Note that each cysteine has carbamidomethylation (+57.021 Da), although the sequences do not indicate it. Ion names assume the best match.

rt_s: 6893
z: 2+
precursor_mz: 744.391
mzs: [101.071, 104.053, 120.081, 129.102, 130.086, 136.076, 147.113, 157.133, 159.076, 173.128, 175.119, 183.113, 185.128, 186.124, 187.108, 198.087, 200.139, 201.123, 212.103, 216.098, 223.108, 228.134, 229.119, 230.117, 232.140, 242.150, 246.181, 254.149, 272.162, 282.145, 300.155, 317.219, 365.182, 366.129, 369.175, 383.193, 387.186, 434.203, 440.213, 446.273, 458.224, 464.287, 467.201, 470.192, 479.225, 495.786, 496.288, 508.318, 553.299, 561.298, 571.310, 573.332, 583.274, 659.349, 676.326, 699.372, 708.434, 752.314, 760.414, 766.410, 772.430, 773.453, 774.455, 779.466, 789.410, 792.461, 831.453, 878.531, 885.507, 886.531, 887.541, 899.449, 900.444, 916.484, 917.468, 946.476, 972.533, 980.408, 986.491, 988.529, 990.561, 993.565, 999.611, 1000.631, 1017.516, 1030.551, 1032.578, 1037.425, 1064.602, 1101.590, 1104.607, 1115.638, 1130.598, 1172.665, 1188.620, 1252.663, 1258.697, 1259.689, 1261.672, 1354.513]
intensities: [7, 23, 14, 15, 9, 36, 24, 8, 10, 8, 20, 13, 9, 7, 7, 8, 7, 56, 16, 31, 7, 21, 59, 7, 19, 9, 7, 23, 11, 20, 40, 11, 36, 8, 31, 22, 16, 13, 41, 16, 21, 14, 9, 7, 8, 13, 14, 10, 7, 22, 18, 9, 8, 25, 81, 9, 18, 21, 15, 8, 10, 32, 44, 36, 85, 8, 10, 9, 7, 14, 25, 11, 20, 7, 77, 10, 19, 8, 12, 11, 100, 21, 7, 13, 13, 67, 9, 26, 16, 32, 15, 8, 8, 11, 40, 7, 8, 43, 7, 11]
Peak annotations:
175.119  y1 +R
232.140  y2 +G
446.273  y4 +TI
561.298  y5 +D
676.326  y6 +N[Deamidated]
789.410  y7 +L
917.468  y8 +Q
1030.551  y9 +L
1101.590  y10 +A
1188.620  y11 +S
229.119  b2 +DL
300.155  b3 +A
387.186  b4 +S
458.224  b5 +A
571.310  b6 +L
699.372  b7 +Q
899.449  y8-18
900.444  y8-17
282.145  b3-18
369.175  b4-18
440.213  b5-18
553.299  b6-18
201.123  a2
272.162  a3
157.133  internal LA-28
159.076  internal AS
185.128  internal LA
242.150  internal LQ
101.071  immonium Q
Match: DLASALQLN[Deamidated]DTIGR
Match probability: 0.99
PTMs: deamidation on N9; Molecular formula: C62H106N18O24; Theoretical neutral mass: 1486.7627 Da; Share of listed intensity explained: 43%; Observed mass: 1486.767 Da

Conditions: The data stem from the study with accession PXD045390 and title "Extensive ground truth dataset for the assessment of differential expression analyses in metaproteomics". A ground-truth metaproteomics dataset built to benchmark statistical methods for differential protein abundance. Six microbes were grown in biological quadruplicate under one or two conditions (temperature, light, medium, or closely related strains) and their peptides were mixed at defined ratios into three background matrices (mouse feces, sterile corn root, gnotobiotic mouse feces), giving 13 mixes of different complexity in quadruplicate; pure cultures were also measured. Proteins were subjected to digestion with trypsin. Fragment spectra were generated by HCD and measured on Orbitrap Exploris 480.